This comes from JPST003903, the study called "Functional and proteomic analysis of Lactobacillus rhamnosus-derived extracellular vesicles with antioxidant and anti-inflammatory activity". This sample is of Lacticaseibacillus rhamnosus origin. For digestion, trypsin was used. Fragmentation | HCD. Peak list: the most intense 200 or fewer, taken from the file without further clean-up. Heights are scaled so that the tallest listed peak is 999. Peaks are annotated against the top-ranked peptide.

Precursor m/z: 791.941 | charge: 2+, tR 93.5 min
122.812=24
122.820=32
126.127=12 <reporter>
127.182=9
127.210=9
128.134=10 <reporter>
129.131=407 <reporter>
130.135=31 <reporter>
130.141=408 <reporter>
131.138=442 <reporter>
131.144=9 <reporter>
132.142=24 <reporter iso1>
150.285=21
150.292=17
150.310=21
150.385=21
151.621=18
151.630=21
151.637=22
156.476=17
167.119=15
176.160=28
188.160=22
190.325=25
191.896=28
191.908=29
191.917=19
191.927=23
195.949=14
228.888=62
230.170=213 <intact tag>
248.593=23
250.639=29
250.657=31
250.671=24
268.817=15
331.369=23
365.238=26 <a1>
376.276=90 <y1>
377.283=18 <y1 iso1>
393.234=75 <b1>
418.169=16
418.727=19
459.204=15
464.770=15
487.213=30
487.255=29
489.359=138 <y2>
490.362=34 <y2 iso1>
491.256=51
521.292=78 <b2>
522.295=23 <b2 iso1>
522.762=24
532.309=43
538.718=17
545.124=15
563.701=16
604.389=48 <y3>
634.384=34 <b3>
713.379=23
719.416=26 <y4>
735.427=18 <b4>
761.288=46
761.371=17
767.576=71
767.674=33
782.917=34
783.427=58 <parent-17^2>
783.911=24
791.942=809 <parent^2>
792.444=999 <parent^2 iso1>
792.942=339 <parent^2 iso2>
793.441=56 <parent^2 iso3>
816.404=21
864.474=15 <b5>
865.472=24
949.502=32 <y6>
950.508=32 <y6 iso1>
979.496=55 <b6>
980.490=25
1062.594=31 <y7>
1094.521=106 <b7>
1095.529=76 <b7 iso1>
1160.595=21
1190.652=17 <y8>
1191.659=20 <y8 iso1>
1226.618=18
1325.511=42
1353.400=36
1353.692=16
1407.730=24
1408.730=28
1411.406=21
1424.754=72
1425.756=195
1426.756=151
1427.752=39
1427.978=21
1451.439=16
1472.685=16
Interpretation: [TMT6plex]-YQLTEDDLK[TMT6plex]
Confidence: 99%
Mods: a TMT 6/10/11-plex tag on the N-terminus and a TMT 6/10/11-plex tag on K9
Elemental formula: C65[13C]8H117N13[15N]2O23
Share of listed intensity explained: 71%
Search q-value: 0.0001
From protein: Methionine aminopeptidase (map, A0A179XRR0)
Neutral mass: 1581.867 Da
Order taken from the database: none